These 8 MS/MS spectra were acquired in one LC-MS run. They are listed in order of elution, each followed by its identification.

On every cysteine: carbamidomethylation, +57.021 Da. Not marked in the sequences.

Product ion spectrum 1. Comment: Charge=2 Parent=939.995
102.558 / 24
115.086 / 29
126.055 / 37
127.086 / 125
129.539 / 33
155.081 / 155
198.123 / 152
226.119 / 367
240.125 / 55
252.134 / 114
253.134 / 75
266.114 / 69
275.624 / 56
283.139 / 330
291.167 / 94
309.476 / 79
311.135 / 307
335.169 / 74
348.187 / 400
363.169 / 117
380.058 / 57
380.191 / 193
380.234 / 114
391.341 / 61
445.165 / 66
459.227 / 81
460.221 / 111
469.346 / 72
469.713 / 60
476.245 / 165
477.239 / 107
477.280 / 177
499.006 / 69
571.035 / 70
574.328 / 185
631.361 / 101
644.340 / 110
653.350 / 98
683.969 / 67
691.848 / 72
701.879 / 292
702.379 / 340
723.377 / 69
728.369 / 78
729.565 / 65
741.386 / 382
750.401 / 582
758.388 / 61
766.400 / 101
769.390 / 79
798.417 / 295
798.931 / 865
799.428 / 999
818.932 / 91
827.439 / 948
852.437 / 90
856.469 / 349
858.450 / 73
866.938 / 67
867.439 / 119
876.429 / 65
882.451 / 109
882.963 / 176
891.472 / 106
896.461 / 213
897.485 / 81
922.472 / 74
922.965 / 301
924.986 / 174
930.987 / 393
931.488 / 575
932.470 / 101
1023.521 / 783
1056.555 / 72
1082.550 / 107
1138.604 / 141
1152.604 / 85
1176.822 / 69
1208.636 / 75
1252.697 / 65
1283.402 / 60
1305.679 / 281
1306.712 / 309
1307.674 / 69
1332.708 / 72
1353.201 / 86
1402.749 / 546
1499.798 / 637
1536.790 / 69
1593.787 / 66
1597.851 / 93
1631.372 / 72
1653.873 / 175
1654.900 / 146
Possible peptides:
- PQGPPPPGKPQGPPAQGGSK (prob. 99%)
Cleavages seen: 17 of 19 | Observed mass: 1877.975 Da
Fragment assignments: y3 291.167 | y4 348.187 | y5 476.245 | y7 644.340 | y8 741.386 | y9 798.417 | y11 1023.521 | y13 1208.636 | y14 1305.679 | y14^2 653.350 | y15 1402.749 | y15^2 701.879 | y16 1499.798 | y16^2 750.401 | y17^2 798.931 | y18 1653.873 | y18^2 827.439 | y19^2 891.472 | b2 226.119 | b3 283.139 | b4 380.191 | b5 477.239 | b8 728.369 | b9 856.469 | b12 1138.604 | b14 1332.708 | b15^2 702.379 | b16^2 766.400 | b19^2 866.938 | y8-H2O 723.377 | y18-NH3^2 818.932 | y19-H2O^2 882.451 | y19-NH3^2 882.963 | b3-NH3 266.114 | b4-NH3 363.169 | b5-H2O 459.227 | b5-NH3 460.221 | a2 198.123 | prec-H2O^2 930.987 | prec-NH3^2 931.488 | internal-GP-CO 127.086 | internal-GP 155.081 | internal-GPP 252.134 | internal-PPPGK 477.280 | y17^2 M+1 799.428 | b19^2 M+1 867.439

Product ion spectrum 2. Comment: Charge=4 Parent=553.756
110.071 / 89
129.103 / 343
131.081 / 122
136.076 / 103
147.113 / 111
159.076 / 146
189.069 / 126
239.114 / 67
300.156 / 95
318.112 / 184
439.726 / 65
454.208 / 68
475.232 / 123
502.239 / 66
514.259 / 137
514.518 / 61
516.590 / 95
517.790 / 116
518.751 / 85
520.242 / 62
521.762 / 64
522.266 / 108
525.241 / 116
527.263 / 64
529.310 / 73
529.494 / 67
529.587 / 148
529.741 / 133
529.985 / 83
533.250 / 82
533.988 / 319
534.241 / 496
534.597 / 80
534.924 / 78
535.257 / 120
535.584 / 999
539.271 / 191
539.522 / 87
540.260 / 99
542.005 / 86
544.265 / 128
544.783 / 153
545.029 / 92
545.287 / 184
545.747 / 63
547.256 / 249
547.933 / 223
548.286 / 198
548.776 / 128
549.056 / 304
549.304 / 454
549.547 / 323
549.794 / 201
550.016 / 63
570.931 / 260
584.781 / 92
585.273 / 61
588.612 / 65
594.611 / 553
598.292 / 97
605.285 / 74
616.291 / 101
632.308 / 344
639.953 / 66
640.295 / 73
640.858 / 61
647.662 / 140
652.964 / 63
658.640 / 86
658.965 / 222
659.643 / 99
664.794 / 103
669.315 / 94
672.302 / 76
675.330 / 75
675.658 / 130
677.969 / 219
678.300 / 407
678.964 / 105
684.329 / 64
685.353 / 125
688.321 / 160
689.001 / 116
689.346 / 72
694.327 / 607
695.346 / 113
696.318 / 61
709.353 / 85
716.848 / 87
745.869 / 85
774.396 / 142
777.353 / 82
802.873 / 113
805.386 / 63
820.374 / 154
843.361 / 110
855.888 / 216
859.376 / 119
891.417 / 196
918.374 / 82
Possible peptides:
- MGELAASANHGHSPCYPERK (prob. 99%)
Cleavages seen: 13 of 19 | Observed mass: 2210.995 Da
Fragment assignments: y1 147.113 | y4 529.310 | y7^2 475.232 | y8^2 518.751 | y11^2 684.329 | y14^2 820.374 | y14^3 547.256 | y15^2 855.888 | y15^3 570.931 | y16^2 891.417 | y16^3 594.611 | y17^3 632.308 | y18^3 675.330 | y19^3 694.327 | b2 189.069 | b3 318.112 | b5 502.239 | b11^2 520.242 | b14^3 454.208 | y1-H2O 129.103 | b14-NH3^2 672.302 | internal-GEL 300.156 | imm. H 110.071 | imm. Y 136.076 | y18^3 M+1 675.658

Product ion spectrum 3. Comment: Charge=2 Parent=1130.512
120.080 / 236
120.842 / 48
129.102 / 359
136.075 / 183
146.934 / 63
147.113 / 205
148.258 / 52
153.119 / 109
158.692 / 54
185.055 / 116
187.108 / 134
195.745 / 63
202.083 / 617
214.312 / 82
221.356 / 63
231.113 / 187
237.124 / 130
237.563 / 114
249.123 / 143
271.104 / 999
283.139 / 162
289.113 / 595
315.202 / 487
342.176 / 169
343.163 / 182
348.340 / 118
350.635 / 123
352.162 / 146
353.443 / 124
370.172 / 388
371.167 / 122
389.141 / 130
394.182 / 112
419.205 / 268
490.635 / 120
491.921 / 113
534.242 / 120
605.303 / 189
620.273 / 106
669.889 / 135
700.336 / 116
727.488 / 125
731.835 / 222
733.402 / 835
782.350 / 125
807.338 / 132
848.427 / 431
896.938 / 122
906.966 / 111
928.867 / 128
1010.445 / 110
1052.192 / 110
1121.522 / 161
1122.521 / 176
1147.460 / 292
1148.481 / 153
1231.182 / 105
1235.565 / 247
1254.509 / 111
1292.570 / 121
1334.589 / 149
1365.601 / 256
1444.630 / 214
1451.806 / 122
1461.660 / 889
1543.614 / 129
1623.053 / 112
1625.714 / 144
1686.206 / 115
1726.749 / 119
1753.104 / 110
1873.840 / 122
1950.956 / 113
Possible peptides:
- SNSVFTYPENGTDDFRDPAK (prob. 90%)
Cleavages seen: 9 of 19 | Observed mass: 2259.009 Da
Fragment assignments: y1 147.113 | y3 315.202 | y6 733.402 | y7 848.427 | y10 1121.522 | y11 1235.565 | y13 1461.660 | b2 202.083 | b3 289.113 | y1-H2O 129.102 | y13-NH3 1444.630 | b2-NH3 185.055 | b3-H2O 271.104 | b4-H2O 370.172 | internal-SV 187.108 | internal-FT-H2O 231.113 | internal-FT 249.123 | internal-DFR 419.205 | imm. F 120.080 | imm. Y 136.075 | y10 M+1 1122.521

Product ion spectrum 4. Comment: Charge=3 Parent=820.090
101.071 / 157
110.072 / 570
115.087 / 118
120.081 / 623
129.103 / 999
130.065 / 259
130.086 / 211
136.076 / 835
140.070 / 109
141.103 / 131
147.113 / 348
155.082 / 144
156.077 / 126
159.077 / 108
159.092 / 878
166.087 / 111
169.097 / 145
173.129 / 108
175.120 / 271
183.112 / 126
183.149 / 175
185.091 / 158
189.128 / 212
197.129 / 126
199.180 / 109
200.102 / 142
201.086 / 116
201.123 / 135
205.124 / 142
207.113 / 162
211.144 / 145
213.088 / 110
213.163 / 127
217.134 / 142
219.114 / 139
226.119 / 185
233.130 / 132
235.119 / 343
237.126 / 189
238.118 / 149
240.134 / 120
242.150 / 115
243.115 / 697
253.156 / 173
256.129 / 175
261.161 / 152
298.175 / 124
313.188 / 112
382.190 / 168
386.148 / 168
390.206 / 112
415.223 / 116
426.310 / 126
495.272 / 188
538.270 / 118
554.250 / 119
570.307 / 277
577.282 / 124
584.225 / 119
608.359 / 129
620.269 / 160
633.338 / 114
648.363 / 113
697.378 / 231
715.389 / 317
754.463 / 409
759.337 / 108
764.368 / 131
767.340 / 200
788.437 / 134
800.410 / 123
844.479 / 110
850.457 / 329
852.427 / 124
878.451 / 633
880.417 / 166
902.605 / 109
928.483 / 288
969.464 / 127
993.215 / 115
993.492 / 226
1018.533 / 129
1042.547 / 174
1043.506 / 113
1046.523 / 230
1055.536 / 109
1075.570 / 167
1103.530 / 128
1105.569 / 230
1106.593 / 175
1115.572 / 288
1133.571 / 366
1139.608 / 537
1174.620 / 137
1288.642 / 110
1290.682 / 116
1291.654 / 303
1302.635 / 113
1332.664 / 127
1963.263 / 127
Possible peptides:
- LRASWTYPASWPCQPHFLLK (prob. 90%)
Cleavages seen: 9 of 19 | Observed mass: 2457.248 Da
Fragment assignments: y1 147.113 | y6 754.463 | y8 1042.547 | y9 1139.608 | y9^2 570.307 | b6 715.389 | b7 878.451 | b9 1046.523 | b10 1133.571 | b17^2 1043.506 | y1-H2O 129.103 | y1-NH3 130.086 | b6-H2O 697.378 | b10-H2O 1115.572 | b11-NH3 1302.635 | a7 850.457 | internal-PAS-H2O 238.118 | internal-PAS 256.129 | internal-PHF 382.190 | internal-PCQ 386.148 | internal-PHFL 495.272 | internal-PHFLL 608.359 | imm. Q 101.071 | imm. H 110.072 | imm. F 120.081 | imm. Y 136.076 | imm. W 159.092

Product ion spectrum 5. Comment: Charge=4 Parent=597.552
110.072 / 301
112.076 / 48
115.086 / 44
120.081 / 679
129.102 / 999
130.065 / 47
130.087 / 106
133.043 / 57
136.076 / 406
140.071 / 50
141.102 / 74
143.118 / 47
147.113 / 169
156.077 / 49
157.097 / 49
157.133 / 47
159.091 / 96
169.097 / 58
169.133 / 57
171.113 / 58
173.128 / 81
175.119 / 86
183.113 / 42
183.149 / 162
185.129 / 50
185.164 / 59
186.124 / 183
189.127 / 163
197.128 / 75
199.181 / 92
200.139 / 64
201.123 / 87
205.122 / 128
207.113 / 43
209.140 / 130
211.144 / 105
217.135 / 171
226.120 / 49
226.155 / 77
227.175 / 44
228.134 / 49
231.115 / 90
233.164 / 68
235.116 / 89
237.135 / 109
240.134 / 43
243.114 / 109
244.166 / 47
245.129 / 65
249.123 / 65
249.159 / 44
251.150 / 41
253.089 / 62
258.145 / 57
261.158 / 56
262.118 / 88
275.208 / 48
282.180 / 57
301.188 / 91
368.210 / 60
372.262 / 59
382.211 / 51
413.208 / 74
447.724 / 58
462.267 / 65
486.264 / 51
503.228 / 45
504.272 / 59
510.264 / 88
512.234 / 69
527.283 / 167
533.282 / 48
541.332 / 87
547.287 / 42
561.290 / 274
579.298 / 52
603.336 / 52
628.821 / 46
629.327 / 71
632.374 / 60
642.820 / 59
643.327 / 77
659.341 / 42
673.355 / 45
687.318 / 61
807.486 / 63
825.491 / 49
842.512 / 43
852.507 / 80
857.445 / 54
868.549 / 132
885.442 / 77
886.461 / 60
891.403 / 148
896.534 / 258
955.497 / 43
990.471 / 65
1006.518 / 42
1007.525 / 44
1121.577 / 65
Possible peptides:
- HVPRIMCLNYLVGFCPEGPK (prob. 99%)
Cleavages seen: 12 of 19 | Observed mass: 2386.179 Da
Fragment assignments: y1 147.113 | y2 244.166 | y3 301.188 | y5 527.283 | y6 687.318 | y8 891.403 | y9 990.471 | b2 237.135 | b7^2 447.724 | b8 1007.525 | b8^2 504.272 | b9 1121.577 | b9^2 561.290 | b10^2 642.820 | y1-H2O 129.102 | y1-NH3 130.087 | y2-H2O 226.155 | y4-NH3 413.208 | a2 209.140 | imm. H 110.072 | imm. F 120.081 | imm. C(cam) 133.043 | imm. Y 136.076 | b10^2 M+1 643.327

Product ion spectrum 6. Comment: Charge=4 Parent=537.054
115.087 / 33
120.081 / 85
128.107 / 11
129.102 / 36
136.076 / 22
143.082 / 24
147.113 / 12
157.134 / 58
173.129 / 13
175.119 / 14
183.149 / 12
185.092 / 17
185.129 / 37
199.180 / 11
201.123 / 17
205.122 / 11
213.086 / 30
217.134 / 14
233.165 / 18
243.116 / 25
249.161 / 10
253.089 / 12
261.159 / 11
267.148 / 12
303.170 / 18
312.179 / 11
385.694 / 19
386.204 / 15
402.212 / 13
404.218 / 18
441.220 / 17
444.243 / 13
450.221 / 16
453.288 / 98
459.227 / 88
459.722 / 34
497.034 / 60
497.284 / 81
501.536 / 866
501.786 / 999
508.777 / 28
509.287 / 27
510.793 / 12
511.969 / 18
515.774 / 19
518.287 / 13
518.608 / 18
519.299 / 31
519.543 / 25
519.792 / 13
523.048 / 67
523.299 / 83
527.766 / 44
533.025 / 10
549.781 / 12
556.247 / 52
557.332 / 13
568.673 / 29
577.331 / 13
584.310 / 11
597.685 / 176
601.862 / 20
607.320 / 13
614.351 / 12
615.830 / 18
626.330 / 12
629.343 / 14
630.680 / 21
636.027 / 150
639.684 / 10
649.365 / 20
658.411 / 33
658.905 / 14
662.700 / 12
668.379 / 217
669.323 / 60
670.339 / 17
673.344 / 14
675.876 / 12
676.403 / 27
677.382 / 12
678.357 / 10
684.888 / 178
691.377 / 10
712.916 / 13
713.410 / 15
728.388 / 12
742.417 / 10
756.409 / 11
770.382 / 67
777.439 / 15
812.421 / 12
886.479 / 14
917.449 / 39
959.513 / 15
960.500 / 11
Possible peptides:
- AAPDSGLPLFRDLRPPGPLR (prob. 90%)
Cleavages seen: 7 of 19 | Observed mass: 2144.187 Da
Fragment assignments: y1 175.119 | y8^2 453.288 | y13^3 511.969 | y15^3 568.673 | y16^3 597.685 | y17^3 636.027 | y18^3 668.379 | y18^4 501.536 | b2 143.082 | a2 115.087 | internal-PLFRD 629.343 | imm. F 120.081 | y18^4 M+1 501.786

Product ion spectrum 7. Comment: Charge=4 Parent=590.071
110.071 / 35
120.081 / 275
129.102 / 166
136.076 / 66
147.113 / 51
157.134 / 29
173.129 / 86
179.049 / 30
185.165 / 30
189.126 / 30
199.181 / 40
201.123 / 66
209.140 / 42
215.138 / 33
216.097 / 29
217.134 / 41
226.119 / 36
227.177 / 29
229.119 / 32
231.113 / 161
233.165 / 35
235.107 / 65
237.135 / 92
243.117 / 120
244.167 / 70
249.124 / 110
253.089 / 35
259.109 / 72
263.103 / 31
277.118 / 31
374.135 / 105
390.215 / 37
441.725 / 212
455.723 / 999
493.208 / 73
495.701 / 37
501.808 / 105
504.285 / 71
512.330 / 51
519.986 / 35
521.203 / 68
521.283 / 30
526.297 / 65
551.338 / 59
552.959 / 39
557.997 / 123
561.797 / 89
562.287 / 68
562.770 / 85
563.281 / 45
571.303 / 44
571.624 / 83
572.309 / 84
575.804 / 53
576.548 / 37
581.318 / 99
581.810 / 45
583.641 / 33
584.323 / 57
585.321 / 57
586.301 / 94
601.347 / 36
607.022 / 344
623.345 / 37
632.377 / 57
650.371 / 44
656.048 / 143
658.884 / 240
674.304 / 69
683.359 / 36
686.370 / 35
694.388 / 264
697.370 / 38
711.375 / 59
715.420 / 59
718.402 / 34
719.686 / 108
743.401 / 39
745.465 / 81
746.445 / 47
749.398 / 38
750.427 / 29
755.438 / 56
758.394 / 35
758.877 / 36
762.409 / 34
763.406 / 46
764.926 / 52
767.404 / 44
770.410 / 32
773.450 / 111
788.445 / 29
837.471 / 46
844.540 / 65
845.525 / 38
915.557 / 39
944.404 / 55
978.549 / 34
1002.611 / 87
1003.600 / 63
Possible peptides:
- EFDFFNKITNVSAVIKPYPK (prob. 99%)
Cleavages seen: 17 of 19 | Observed mass: 2356.255 Da
Fragment assignments: y1 147.113 | y2 244.167 | y4 504.285 | y5 632.377 | y6 745.465 | y7 844.540 | y8 915.557 | y9 1002.611 | y9^2 501.808 | y10^2 551.338 | y12^2 658.884 | y13^2 715.420 | y14^3 519.986 | y15^3 557.997 | y16^3 607.022 | y17^3 656.048 | y18^3 694.388 | y19^3 743.401 | b2 277.118 | y1-H2O 129.102 | y12-NH3^2 650.371 | b2-H2O 259.109 | b3-H2O 374.135 | b4-H2O 521.203 | b9-H2O^2 562.770 | a2 249.124 | internal-FNK 390.215 | imm. F 120.081 | imm. Y 136.076

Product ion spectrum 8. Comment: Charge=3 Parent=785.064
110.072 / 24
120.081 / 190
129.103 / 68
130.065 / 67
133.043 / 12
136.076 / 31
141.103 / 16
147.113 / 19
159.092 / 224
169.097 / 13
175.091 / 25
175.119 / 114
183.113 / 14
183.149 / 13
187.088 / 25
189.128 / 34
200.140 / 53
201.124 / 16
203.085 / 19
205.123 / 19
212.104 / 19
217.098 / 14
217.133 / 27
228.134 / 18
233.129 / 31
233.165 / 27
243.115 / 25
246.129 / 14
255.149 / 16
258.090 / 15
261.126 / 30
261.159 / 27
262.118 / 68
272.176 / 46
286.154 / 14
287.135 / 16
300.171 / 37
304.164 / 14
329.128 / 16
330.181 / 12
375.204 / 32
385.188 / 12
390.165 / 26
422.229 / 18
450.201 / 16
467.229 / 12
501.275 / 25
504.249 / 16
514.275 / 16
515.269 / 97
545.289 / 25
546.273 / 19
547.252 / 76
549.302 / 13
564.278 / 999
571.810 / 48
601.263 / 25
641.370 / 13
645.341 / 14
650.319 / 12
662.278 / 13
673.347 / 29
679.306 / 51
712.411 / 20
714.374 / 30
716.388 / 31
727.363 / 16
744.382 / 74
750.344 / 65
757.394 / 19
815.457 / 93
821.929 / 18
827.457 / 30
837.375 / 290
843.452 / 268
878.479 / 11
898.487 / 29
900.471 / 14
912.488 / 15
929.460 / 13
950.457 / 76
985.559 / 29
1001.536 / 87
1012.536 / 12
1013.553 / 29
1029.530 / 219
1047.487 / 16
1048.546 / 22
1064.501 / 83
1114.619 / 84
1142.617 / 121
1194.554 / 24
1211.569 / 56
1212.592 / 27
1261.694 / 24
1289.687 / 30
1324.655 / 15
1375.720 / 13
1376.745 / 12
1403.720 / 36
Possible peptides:
- MASVRQAVWLFNISADPYER (prob. 99%)
Cleavages seen: 16 of 19 | Observed mass: 2352.170 Da
Fragment assignments: y1 175.119 | y2 304.164 | y3 467.229 | y4 564.278 | y5 679.306 | y6 750.344 | y7 837.375 | y8 950.457 | y9 1064.501 | y10 1211.569 | y11 1324.655 | b2 203.085 | b5 545.289 | b6 673.347 | b7 744.382 | b8 843.452 | b8^2 422.229 | b9 1029.530 | b9^2 515.269 | b10 1142.617 | b10^2 571.810 | b11 1289.687 | b11^2 645.341 | b12 1403.720 | y2-H2O 286.154 | y2-NH3 287.135 | y3-NH3 450.201 | y4-H2O 546.273 | y4-NH3 547.252 | y5-NH3 662.278 | y10-NH3 1194.554 | b7-NH3 727.363 | a2 175.091 | a7 716.388 | a8 815.457 | a9 1001.536 | a10 1114.619 | a11 1261.694 | internal-IS-H2O 183.113 | internal-NI-CO 200.140 | internal-IS 201.124 | internal-NI 228.134 | internal-PY-CO 233.129 | internal-LF-CO 233.165 | internal-PY 261.126 | internal-LF 261.159 | internal-FN 262.118 | internal-WL-CO 272.176 | internal-WL 300.171 | internal-LFN 375.204 | internal-PYE 390.165 | imm. F 120.081 | imm. Y 136.076 | imm. W 159.092

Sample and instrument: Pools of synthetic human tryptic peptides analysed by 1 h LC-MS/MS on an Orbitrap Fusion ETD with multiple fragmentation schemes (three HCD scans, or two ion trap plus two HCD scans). Fragmentation | HCD. The sample consists of synthetic peptides.